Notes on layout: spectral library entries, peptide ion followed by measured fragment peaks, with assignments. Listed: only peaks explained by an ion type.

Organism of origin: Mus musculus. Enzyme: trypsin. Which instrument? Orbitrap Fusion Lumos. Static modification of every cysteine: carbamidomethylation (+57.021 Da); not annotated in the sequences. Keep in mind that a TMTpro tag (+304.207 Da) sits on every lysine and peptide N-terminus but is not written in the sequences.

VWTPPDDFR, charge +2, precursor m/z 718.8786
120.080	26 imm F;
157.108	3 y1-H2O;
158.092	5 y1-NH3;
159.091	5 imm W;
175.119	24 y1;
305.161	8 y2-NH3;
305.214	30 whole tag;
310.140	7 int. PPD;
322.187	100 y2;
376.287	16 a1;
404.282	27 b1;
425.167	12 int. PPDD;
437.214	18 y3;
572.233	4 int. PPDDF;
590.361	11 b2;
649.295	3 y5;
691.410	13 b3;
729.320	13 y6-NH3;
746.346	18 y6;
847.396	5 y7;
1033.473	7 y8;
1115.564	4 b7
Est. probability: 0.99

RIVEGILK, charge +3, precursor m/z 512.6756
231.161	13 b1++;
305.214	34 whole tag;
401.758	12 b4++;
430.269	22 b5++;
451.319	100 y1;
557.372	27 b2-NH3;
564.403	46 y2;
656.441	13 b3-NH3;
734.509	15 y4;
785.483	11 b4-NH3;
802.509	14 b4;
842.504	28 b5-NH3;
859.531	20 b5;
944.619	74 a6;
955.589	12 b6-NH3;
972.614	48 b6;
1085.698	38 b7
Est. probability: 0.99

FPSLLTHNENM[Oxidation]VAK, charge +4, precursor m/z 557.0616
110.071	46 imm H;
120.080	18 imm F;
239.113	11 int. TH;
244.092	5 int. NE;
252.108	10 int. HN;
305.214	33 whole tag;
353.156	7 int. THN;
358.135	5 int. NEN;
381.151	4 int. HNE;
424.287	16 a1;
451.319	98 y1;
452.282	100 b1;
482.199	5 int. THNE;
495.193	8 int. HNEN;
522.356	92 y2;
541.818	8 b7-H2O++;
618.356	32 b3-H2O;
621.424	14 y3;
636.367	44 b3;
720.875	7 b10-NH3++;
721.455	11 a4;
731.439	5 b4-H2O;
749.451	41 b4;
862.534	25 b5;
945.571	14 b6-H2O;
963.581	28 b6;
1100.640	9 b7;
1214.683	29 b8;
1315.731	7 a9;
1343.726	38 b9;
1457.768	27 b10
Est. probability: 0.99

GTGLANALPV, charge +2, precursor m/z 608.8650
158.092	4 int. AN-CO;
186.087	12 int. AN;
215.139	100 y2;
305.214	9 whole tag;
362.236	4 b1;
463.283	4 b2;
520.305	28 b3;
605.394	10 a4;
633.389	53 b4;
676.431	2 a5;
704.426	46 b5;
790.473	5 a6;
818.468	46 b6;
861.511	11 a7;
871.494	2 b7-H2O;
889.505	45 b7;
974.594	4 a8;
1002.589	8 b8
Est. probability: 0.99

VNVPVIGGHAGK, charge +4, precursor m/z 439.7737
110.071	15 imm H;
167.092	3 int. GH-CO;
169.133	25 int. VP-CO;
195.087	4 int. GH;
197.128	13 int. VP;
209.103	4 int. HA;
252.109	11 int. GGH;
305.214	21 whole tag;
323.146	6 int. GGHA;
365.193	6 int. IGGH;
376.287	14 a1;
404.282	45 b1;
424.257	3 int. PVIGG;
451.319	23 y1;
490.330	12 a2;
508.341	40 y2;
518.325	100 b2;
561.314	6 int. PVIGGH;
579.378	39 y3;
589.398	12 a3;
617.393	19 b3;
716.436	14 y4;
773.458	4 y5;
830.479	18 y6;
943.563	16 y7;
1042.631	6 y8;
1139.683	6 y9
Est. probability: 0.99